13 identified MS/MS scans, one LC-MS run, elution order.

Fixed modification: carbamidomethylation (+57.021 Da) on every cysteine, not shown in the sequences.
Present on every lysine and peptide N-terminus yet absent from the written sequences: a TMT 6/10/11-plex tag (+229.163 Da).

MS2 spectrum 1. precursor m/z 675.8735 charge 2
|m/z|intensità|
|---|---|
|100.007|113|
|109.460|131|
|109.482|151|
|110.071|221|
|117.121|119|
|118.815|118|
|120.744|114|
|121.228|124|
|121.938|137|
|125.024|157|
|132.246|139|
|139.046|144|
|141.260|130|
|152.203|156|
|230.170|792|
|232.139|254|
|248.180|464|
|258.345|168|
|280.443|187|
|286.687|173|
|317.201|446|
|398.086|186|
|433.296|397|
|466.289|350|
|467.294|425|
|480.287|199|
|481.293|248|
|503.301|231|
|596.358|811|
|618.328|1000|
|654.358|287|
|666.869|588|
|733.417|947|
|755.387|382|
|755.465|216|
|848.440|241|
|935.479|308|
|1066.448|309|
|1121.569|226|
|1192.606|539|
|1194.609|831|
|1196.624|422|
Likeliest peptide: SVSDHYGK
Assignment confidence: 0.99
Calculated mass: 1349.7345 Da; Protein match: EGF-like domain-containing protein (LRP2, A0ABI8A380)
Assigned peaks:
y(2): 433.296
y(3): 596.358
y(4): 733.417
y(5): 848.440
y(6): 935.479
b(1): 317.201
b(3): 503.301
b(4): 618.328
b(5): 755.387
precursor-H2O²⁺: 666.869
immonium H: 110.071
tag ion: 230.170

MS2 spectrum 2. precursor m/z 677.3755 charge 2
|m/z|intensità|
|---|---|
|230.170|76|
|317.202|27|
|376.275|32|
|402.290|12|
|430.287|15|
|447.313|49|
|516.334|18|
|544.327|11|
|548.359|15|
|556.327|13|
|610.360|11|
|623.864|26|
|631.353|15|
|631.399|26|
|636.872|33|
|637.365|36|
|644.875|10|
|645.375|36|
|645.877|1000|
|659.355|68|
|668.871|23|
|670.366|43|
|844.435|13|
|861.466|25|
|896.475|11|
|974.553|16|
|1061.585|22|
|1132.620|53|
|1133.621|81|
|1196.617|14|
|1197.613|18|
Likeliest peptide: SLNDM[Oxidation]TAK
Assignment confidence: 0.90
Calculated mass: 1352.7375 Da; Protein match: ATP synthase peripheral stalk subunit OSCP, mitochondrial (ATP5PO, A0ABI7YNG7)
Assigned peaks:
y(1): 376.275
y(2): 447.313
y(3): 548.359
b(1): 317.202
b(2): 430.287
b(3): 544.327
b(4): 659.355
y(4)-CH4SO: 631.399
a(2): 402.290
a(3): 516.334
precursor-CH4SO²⁺: 645.375
tag ion: 230.170

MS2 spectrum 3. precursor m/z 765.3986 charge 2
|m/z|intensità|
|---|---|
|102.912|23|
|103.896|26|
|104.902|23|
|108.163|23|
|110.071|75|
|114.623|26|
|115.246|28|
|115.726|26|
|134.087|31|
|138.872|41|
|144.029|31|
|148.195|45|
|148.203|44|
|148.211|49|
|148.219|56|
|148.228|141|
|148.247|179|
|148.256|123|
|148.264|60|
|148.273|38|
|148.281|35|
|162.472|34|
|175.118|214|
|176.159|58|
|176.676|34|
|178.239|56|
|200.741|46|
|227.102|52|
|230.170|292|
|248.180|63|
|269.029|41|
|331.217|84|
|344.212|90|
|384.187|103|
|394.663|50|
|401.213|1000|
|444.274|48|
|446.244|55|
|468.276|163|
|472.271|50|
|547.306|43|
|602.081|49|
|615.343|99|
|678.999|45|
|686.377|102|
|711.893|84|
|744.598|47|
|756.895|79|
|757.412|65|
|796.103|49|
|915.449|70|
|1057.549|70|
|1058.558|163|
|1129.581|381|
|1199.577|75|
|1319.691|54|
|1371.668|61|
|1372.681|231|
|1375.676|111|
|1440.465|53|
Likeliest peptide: THFAASVADPER
Assignment confidence: 0.99
Calculated mass: 1528.7837 Da; Protein match: Acyl-CoA synthetase short-chain family member 3, mitochondrial (ACSS3, A0ABI7XHX6)
Assigned peaks:
y(1): 175.118
y(3): 401.213
y(9): 915.449
y(11): 1199.577
b(1): 331.217
b(2): 468.276
b(3): 615.343
b(4): 686.377
b(5): 757.412
b(9): 1129.581
y(3)-NH3: 384.187
internal PE: 227.102
immonium H: 110.071
tag ion: 230.170

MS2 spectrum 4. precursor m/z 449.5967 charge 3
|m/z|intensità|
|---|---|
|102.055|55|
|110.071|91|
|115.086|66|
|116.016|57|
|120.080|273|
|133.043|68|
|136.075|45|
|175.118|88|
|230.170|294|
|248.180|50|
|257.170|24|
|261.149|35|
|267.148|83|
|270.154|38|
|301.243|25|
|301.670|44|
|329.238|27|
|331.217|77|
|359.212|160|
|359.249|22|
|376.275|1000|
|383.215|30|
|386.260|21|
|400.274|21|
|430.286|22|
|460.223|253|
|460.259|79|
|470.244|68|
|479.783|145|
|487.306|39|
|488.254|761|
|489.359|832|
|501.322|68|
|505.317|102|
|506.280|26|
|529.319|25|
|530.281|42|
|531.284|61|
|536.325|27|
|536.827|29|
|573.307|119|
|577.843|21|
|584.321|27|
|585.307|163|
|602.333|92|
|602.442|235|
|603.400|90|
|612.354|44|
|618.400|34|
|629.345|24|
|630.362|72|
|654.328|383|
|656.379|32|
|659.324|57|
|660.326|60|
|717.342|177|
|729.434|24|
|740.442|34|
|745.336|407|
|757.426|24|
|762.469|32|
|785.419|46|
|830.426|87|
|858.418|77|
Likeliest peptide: EEPCLLK
Assignment confidence: 0.98
Calculated mass: 1345.7681 Da
Assigned peaks:
y(1): 376.275
y(2): 489.359
y(3): 602.442
y(4): 762.469
b(1): 359.212
b(2): 488.254
b(3): 585.307
b(4): 745.336
b(5): 858.418
y(1)-NH3: 359.249
b(2)-H2O: 470.244
a(1): 331.217
a(2): 460.259
a(4): 717.342
a(5): 830.426
immonium E: 102.055
immonium C(cam): 133.043
tag ion: 230.170
Likely also present: DDIIEFAHR [z=3] - y(1) 175.118, y(3) 383.215, b(2) 460.223, y(4) 530.281, b(3) 573.307, y(5) 659.324

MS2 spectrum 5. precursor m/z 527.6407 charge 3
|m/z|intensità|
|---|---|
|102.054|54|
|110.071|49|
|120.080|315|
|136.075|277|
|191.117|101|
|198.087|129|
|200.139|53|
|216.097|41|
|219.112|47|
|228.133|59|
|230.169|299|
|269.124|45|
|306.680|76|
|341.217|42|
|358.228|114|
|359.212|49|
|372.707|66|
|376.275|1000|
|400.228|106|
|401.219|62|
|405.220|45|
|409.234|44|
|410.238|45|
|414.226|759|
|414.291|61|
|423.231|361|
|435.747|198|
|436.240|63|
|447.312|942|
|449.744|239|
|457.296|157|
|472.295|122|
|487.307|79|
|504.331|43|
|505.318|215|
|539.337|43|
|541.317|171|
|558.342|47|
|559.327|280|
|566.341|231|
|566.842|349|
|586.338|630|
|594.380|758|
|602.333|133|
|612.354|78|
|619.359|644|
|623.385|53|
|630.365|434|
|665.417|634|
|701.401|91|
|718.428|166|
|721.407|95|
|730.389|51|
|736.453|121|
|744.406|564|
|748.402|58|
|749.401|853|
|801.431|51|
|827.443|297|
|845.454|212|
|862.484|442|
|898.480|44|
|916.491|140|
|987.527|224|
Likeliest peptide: ELSANTAAFAK
Assignment confidence: 0.99
Calculated mass: 1579.8976 Da; Protein match: Sorting nexin-2 (SNX2, A0ABI7YB64)
Assigned peaks:
y(1): 376.275
y(2): 447.312
y(3): 594.380
y(4): 665.417
y(5): 736.453
b(1): 359.212
b(2): 472.295
b(3): 559.327
b(4): 630.365
b(5): 744.406
b(6): 845.454
b(7): 916.491
b(8): 987.527
b(3)-H2O: 541.317
b(4)-H2O: 612.354
b(6)-H2O: 827.443
b(7)-H2O: 898.480
internal AF-CO: 191.117
internal NT-H2O: 198.087
internal NT: 216.097
internal AF: 219.112
immonium E: 102.054
immonium F: 120.080
tag ion: 230.169

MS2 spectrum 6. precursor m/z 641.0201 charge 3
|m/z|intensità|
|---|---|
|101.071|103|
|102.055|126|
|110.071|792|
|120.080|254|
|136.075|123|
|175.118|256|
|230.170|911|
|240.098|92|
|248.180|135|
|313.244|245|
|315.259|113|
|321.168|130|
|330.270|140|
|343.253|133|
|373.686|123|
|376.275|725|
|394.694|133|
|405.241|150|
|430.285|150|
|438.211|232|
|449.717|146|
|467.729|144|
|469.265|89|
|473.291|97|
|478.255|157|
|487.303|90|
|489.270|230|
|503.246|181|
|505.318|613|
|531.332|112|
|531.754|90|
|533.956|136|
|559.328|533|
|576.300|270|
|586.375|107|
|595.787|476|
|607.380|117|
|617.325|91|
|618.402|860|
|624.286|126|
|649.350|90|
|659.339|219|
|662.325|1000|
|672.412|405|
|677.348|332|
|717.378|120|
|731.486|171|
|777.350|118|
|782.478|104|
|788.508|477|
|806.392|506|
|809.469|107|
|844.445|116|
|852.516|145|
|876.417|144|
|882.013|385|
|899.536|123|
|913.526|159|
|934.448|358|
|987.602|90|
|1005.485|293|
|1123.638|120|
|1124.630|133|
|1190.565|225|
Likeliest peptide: AGMSTEQAQGLLEK
Assignment confidence: 0.99
Calculated mass: 1920.0392 Da; Protein match: DSBA-like thioredoxin domain-containing protein (GSTK1, A0ABI7Y9V5)
Assigned peaks:
y(1): 376.275
y(2): 505.318
y(3): 618.402
y(4): 731.486
y(5): 788.508
y(7): 987.602
b(3): 489.270
b(4): 576.300
b(5): 677.348
b(6): 806.392
b(7): 934.448
b(8): 1005.485
b(10): 1190.565
y(2)-H2O: 487.303
y(6)-NH3: 899.536
b(5)-H2O: 659.339
a(5): 649.350
immonium Q: 101.071
immonium E: 102.055
tag ion: 230.170

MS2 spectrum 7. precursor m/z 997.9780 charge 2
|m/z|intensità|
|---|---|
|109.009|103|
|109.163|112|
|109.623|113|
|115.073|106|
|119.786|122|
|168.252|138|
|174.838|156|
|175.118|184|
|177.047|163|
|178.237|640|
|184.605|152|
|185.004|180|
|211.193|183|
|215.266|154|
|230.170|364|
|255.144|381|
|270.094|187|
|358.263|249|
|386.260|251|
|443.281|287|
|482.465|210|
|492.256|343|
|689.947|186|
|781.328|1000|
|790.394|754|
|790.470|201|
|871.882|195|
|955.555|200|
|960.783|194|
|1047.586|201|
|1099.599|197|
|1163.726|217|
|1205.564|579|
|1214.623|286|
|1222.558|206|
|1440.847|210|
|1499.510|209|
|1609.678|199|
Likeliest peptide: GVGMSEPLVDCEGYPR
Assignment confidence: 0.90
Calculated mass: 1993.9440 Da
Assigned peaks:
y(1): 175.118
y(4): 492.256
y(6): 781.328
y(10): 1205.564
y(14): 1609.678
b(2): 386.260
b(3): 443.281
b(6): 790.394
b(9): 1099.599
b(10): 1214.623
y(2)-NH3: 255.144
a(2): 358.263
tag ion: 230.170

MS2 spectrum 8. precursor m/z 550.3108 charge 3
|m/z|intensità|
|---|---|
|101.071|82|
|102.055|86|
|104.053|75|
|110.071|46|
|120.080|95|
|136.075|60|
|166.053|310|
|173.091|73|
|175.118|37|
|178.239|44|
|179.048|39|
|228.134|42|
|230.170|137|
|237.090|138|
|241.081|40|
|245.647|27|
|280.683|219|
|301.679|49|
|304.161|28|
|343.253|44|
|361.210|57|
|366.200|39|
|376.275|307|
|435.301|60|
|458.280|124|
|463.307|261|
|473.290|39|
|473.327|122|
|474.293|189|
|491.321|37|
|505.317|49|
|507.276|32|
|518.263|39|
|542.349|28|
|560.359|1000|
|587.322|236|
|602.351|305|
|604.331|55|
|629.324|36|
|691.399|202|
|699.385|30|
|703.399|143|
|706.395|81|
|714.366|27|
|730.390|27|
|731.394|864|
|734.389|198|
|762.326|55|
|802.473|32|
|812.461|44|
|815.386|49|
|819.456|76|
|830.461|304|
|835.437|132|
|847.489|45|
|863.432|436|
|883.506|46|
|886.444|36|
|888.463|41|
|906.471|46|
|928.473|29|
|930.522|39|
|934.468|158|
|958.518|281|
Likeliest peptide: MLQEVQMPSK
Assignment confidence: 0.99
Calculated mass: 1647.9094 Da; Protein match: Dipeptidyl peptidase 4 (DPP4, Q9N2I7)
Assigned peaks:
y(1): 376.275
y(2): 463.307
y(3): 560.359
y(3)²⁺: 280.683
y(4): 691.399
y(5): 819.456
b(1): 361.210
b(2): 474.293
b(3): 602.351
b(4): 731.394
b(5): 830.461
b(6): 958.518
y(3)-H2O: 542.349
b(4)-NH3: 714.366
a(4): 703.399
a(6): 930.522
internal VQ: 228.134
immonium Q: 101.071
immonium E: 102.055
immonium M: 104.053
tag ion: 230.170

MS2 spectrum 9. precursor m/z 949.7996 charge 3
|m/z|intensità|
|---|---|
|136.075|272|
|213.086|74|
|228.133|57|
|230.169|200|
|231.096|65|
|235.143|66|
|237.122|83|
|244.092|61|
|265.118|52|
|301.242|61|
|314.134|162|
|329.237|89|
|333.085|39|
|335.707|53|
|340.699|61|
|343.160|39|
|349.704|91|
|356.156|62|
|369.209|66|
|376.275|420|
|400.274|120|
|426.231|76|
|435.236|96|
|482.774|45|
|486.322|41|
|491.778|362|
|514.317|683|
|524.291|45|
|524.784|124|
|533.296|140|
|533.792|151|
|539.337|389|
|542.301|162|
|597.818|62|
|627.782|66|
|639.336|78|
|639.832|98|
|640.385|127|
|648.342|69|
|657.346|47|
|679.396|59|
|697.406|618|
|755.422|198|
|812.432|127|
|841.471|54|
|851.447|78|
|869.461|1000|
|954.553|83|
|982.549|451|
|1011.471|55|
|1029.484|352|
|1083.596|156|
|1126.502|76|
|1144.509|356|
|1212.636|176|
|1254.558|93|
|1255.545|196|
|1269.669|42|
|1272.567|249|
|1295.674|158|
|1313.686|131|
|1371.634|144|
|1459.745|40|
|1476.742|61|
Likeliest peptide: VANPSGNLTETYVQDCGDGTYK
Assignment confidence: 0.95
Calculated mass: 2846.3798 Da; Protein match: Calponin-homology (CH) domain-containing protein (FLNA, A0ABI7VSR4)
Assigned peaks:
y(1): 376.275
y(2): 539.337
y(3): 640.385
y(4): 697.406
y(5): 812.432
y(7): 1029.484
y(8): 1144.509
y(9): 1272.567
y(10): 1371.634
b(1): 329.237
b(2): 400.274
b(3): 514.317
b(6): 755.422
b(7): 869.461
b(8): 982.549
b(9): 1083.596
b(10): 1212.636
b(11): 1313.686
b(12): 1476.742
y(4)-H2O: 679.396
y(7)-H2O: 1011.471
y(8)-H2O: 1126.502
y(9)-H2O: 1254.558
y(9)-NH3: 1255.545
y(9)-H2O²⁺: 627.782
b(7)-H2O: 851.447
b(11)-H2O: 1295.674
a(1): 301.242
a(3): 486.322
a(7): 841.471
a(8): 954.553
internal TE-H2O: 213.086
internal NL: 228.133
internal TE: 231.096
internal TY-CO: 237.122
internal QD: 244.092
internal TY: 265.118
internal DCG: 333.085
internal VQD: 343.160
internal NPSG: 356.156
immonium Y: 136.075
tag ion: 230.169

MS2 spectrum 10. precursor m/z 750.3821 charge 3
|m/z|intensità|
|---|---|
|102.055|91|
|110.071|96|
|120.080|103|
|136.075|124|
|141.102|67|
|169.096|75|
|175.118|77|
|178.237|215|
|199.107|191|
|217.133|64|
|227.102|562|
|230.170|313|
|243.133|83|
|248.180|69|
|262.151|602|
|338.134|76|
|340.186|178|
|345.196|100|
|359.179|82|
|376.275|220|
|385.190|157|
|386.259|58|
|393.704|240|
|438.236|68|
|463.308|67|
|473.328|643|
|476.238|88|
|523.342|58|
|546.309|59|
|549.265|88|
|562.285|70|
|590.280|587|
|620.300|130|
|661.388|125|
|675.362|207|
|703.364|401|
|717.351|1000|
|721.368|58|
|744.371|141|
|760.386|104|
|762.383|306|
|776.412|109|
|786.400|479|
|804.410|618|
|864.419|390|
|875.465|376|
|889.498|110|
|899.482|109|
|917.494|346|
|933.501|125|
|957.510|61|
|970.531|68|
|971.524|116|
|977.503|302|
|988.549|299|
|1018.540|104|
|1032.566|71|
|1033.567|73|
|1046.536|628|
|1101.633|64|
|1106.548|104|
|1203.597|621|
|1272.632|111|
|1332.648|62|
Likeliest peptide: DMNLTLEPEIFPAATDSR
Assignment confidence: 0.99
Calculated mass: 2248.1248 Da; Protein match: N-acyl-aliphatic-L-amino acid amidohydrolase (GFUS, A0ABI8A0W7)
Assigned peaks:
y(1): 175.118
y(2): 262.151
y(5): 549.265
y(6): 620.300
y(7): 717.351
y(7)²⁺: 359.179
y(8): 864.419
y(9): 977.503
y(10): 1106.548
y(11): 1203.597
y(12): 1332.648
b(1): 345.196
b(2): 476.238
b(3): 590.280
b(4): 703.364
b(5): 804.410
b(6): 917.494
b(7): 1046.536
b(9): 1272.632
b(5)-H2O: 786.400
b(6)-H2O: 899.482
a(3): 562.285
a(5): 776.412
a(6): 889.498
a(7): 1018.540
precursor-H2O³⁺: 744.371
internal PA-CO: 141.102
internal PA: 169.096
internal EP-CO: 199.107
internal EP: 227.102
internal LE: 243.133
internal LEP: 340.186
immonium E: 102.055
immonium F: 120.080
tag ion: 230.170

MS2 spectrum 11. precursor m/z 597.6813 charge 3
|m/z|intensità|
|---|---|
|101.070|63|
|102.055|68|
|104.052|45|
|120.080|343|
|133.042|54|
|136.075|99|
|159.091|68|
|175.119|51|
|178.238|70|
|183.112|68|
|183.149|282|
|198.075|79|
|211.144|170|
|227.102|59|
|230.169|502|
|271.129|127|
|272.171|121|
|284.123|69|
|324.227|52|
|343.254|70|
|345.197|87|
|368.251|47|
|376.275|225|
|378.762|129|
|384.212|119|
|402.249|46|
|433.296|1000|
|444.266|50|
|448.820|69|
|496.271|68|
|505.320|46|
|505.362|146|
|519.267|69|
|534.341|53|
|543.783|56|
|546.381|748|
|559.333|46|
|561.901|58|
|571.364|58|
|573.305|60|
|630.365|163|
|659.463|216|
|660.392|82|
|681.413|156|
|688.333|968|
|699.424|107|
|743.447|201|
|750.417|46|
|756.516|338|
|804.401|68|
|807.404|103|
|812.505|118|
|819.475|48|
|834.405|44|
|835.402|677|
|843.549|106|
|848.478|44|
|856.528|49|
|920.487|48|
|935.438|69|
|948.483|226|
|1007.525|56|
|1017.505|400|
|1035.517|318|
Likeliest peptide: DVEDFLSPLLGK
Assignment confidence: 0.99
Calculated mass: 1790.0231 Da; Protein match: Large ribosomal subunit protein mL49 (A0ABI7ZRE6)
Assigned peaks:
y(1): 376.275
y(2): 433.296
y(3): 546.381
y(4): 659.463
y(5): 756.516
y(5)²⁺: 378.762
y(6): 843.549
b(1): 345.197
b(2): 444.266
b(3): 573.305
b(4): 688.333
b(5): 835.402
b(6): 948.483
b(7): 1035.517
b(7)-H2O: 1017.505
a(5): 807.404
a(6): 920.487
a(7): 1007.525
internal PL-CO: 183.149
internal PL: 211.144
internal PLL: 324.227
immonium E: 102.055
immonium F: 120.080
tag ion: 230.169

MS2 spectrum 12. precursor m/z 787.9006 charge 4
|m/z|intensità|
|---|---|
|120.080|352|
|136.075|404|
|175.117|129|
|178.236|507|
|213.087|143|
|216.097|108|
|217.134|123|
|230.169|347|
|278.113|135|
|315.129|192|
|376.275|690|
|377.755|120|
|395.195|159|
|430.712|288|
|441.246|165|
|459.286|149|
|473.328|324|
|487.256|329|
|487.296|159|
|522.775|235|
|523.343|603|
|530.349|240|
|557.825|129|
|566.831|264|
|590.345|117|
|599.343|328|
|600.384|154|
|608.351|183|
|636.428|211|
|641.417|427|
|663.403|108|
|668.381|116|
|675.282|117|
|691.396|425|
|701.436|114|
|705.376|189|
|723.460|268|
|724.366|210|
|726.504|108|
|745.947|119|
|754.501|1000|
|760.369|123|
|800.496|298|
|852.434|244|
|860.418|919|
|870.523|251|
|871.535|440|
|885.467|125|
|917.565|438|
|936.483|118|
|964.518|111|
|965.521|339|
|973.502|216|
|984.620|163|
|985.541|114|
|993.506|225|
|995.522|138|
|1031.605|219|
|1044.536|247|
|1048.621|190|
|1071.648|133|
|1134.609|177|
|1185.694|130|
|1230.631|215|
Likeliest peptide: EETAEALAAGADIGGFSVGGMDFSLFK
Assignment confidence: 0.90
Calculated mass: 3147.5840 Da; Protein match: UDP-glucose glycoprotein glucosyltransferase 1 (UGGT1, A0ABI7YAP5)
Assigned peaks:
y(1): 376.275
y(2): 523.343
y(3): 636.428
y(4): 723.460
y(5): 870.523
y(6): 985.541
y(9): 1230.631
b(6): 860.418
b(7): 973.502
b(8): 1044.536
internal AGAD: 315.129
immonium F: 120.080
tag ion: 230.169

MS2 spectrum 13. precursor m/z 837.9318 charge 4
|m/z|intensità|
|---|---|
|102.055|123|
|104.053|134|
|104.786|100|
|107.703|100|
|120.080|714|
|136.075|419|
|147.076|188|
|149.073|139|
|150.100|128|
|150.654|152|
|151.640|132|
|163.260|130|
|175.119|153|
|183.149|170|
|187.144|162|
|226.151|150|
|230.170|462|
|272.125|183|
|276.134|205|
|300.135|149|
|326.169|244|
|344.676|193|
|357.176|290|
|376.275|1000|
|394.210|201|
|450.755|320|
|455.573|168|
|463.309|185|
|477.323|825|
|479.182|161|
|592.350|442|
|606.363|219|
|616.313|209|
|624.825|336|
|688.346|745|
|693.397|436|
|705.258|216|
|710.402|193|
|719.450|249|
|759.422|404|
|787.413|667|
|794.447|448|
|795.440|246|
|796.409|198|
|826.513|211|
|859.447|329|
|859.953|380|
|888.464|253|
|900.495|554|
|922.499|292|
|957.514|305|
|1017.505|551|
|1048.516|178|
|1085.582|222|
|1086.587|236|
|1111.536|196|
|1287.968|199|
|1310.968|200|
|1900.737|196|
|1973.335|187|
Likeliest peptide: SENQVLGQYIENLMSASSVFQTTDTK
Assignment confidence: 0.90
Calculated mass: 3347.6961 Da; Protein match: Short coiled-coil protein (SCOC, A0ABI7VRN2)
Assigned peaks:
y(1): 376.275
y(2): 477.323
y(3): 592.350
y(4): 693.397
y(5): 794.447
y(6): 922.499
b(4): 688.346
b(5): 787.413
b(6): 900.495
b(7): 957.514
b(8): 1085.582
a(5): 759.422
internal FQ: 276.134
internal IEN: 357.176
immonium E: 102.055
immonium M: 104.053
immonium F: 120.080
immonium Y: 136.075
tag ion: 230.170
b(8) 13C: 1086.587

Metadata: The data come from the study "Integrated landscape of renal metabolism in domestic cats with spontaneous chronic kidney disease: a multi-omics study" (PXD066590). The analysed material came from Felis catus. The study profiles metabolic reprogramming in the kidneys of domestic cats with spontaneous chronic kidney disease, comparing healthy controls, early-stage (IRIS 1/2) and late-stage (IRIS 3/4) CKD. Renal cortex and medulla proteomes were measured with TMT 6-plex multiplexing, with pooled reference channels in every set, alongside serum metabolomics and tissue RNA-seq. Recorded for this sample: material: kidney cortex. The proteins had been digested by trypsin. Analysis was carried out on Orbitrap Fusion Lumos.